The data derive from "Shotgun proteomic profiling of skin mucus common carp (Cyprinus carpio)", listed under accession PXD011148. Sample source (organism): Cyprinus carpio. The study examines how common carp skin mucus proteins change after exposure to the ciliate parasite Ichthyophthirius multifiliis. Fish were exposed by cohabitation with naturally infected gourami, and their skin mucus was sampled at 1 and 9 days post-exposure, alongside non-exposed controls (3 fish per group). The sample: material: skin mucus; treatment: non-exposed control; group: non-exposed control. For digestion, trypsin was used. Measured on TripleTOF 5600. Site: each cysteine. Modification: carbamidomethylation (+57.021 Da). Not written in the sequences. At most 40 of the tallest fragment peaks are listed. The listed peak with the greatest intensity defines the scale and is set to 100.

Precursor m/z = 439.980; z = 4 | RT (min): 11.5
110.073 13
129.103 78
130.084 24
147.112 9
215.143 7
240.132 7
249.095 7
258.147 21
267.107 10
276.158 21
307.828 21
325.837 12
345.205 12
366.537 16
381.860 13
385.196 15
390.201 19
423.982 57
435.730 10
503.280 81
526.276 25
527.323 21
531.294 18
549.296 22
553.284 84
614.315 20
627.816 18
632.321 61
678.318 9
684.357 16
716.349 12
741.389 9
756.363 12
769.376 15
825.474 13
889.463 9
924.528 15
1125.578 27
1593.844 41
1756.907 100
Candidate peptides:
* VKRLETM[+15.9949]NHELNEK, 0.99
Intensity explained: 74%
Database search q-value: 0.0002
Residues the ladder does not order: K2-N8
Peaks accounted for: y1 at 147.11 | y2 at 276.16 | y3 at 390.20 | y4 at 503.28 | y5 at 632.32 | y6 at 769.38 | y6 2+ at 385.20 | y13 3+ at 553.28 | b9 at 1125.58 | b10 2+ at 627.82 | b11 2+ at 684.36 | b12 2+ at 741.39 | y1-H2O at 129.10 | y1-NH3 at 130.08 | y2-H2O at 258.15 | y5-H2O at 614.32 | y11-H2O 2+ at 678.32 | y12-H2O 2+ at 756.36 | b8-CH4SO at 924.53 | parent-CH4SO 4+ at 423.98 | parent-NH3 4+ at 435.73 | parent at 1756.91 | HE internal at 267.11 | immonium H at 110.07